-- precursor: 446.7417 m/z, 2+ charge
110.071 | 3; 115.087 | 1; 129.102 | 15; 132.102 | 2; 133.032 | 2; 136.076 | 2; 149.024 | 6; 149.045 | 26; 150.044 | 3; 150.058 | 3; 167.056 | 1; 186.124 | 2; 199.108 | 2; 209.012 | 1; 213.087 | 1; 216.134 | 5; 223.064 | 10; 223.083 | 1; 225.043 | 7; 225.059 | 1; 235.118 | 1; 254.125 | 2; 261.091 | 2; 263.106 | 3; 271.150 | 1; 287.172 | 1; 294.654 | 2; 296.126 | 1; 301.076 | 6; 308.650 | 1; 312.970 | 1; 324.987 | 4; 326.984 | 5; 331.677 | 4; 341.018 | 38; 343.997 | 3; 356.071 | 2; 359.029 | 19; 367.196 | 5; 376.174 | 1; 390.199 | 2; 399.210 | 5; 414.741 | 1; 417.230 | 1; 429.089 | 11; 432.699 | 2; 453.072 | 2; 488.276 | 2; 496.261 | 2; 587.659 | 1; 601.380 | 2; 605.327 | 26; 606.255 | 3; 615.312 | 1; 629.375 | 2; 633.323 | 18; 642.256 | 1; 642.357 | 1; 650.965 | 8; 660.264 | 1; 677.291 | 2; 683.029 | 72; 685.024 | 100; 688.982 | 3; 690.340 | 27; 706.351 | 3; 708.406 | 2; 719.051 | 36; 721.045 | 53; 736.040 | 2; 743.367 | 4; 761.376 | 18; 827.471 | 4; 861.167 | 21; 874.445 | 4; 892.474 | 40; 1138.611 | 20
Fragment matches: 132.102 [y1 +L], 271.150 [b2 +NR], 399.210 [b3 +Q], 496.261 [b4 +P], 633.323 [b5 +H], 690.340 [b6 +G], 761.376 [b7 +A], 254.125 [b2-NH3], 615.312 [b5-H2O], 308.650 [b5-NH3^2], 743.367 [b7-H2O], 605.327 [a5], 892.474 [parent], 110.071 [immonium H]
Proposed peptides:
* NRQPHGAL, 0.90
PTMs: none
Precursor error: +1.5 ppm
Source protein: Histone demethylase UTY (UTY, O14607)
Protein positions: 489-496

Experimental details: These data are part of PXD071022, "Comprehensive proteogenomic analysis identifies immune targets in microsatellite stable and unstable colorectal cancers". Sample source (organism): Homo sapiens. The workflow contained no protease digestion step. MS used: Orbitrap Ascend.